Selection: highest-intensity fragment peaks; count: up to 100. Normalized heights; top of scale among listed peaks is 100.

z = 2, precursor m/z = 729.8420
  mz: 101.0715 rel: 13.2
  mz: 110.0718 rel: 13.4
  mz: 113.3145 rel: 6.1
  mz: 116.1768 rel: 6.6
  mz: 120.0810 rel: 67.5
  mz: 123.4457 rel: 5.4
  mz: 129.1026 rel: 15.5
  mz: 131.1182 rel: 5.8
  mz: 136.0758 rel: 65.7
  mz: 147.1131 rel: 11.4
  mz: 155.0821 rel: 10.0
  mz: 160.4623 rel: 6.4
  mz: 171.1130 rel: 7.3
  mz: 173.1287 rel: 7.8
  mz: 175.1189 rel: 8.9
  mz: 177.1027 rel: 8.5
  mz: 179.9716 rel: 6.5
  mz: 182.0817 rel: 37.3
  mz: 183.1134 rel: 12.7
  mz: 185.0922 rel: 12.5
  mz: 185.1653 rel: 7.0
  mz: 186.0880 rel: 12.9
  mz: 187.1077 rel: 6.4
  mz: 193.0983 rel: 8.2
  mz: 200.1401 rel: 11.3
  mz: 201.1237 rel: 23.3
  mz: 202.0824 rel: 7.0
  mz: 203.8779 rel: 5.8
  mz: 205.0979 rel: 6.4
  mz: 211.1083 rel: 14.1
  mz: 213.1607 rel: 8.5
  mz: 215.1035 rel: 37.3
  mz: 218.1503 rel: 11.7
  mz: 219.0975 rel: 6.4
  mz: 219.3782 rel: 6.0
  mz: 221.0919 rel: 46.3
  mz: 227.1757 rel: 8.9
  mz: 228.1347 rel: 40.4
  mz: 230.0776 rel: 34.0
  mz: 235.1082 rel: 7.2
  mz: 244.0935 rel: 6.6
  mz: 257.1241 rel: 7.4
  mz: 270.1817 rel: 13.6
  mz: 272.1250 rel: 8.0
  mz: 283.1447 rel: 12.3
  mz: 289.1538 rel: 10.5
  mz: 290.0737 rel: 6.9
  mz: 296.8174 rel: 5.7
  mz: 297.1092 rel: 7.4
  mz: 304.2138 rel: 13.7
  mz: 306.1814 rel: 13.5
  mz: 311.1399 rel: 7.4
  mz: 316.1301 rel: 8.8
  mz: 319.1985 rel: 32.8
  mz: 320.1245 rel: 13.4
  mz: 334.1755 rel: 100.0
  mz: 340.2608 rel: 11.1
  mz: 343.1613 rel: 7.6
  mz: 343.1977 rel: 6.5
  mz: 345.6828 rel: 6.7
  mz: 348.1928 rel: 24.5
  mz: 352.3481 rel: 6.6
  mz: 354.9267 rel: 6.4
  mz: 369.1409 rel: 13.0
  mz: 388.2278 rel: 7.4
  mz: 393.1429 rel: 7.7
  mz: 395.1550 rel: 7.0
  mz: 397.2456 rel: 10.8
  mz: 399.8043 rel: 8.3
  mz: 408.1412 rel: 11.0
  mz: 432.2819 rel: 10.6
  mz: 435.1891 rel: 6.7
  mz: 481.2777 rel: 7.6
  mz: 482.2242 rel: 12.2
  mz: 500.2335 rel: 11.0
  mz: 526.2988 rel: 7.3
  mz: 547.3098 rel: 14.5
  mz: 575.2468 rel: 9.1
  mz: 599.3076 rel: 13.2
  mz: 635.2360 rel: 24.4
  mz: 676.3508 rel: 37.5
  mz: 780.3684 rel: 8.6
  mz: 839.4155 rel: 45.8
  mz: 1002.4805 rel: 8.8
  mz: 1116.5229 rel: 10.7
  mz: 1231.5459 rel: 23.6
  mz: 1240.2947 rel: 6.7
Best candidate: INDNYYEDLTAK
Probability correct: 0.99
Next best: n/a
Modified residues: none
Theoretical neutral mass: 1457.6674 Da
Precursor error: +1.4 ppm
Explained intensity: 31%
Protein: NADH dehydrogenase [ubiquinone] flavoprotein 2, mitochondrial (NDUFV2, P19404)
Taxon: Homo sapiens
Fragment annotation: 129.1026 y1-H2O; 136.0758 immonium Y; 147.1131 y1; 200.1401 a2; 201.1237 y2-NH3; 211.1083 b2-NH3; 218.1503 y2; 228.1347 b2; 319.1985 y3; 343.1613 b3; 393.1429 DNY internal; 408.1412 YED internal; 432.2819 y4; 547.3098 y5; 676.3508 y6; 839.4155 y7; 1002.4805 y8; 1116.5229 y9; 1231.5459 y10

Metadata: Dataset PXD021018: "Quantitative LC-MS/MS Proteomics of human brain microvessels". The sample was sourced from Homo sapiens. Proteolysis: trypsin. The fragmentation method was HCD, and the measurements were made on Q Exactive HF.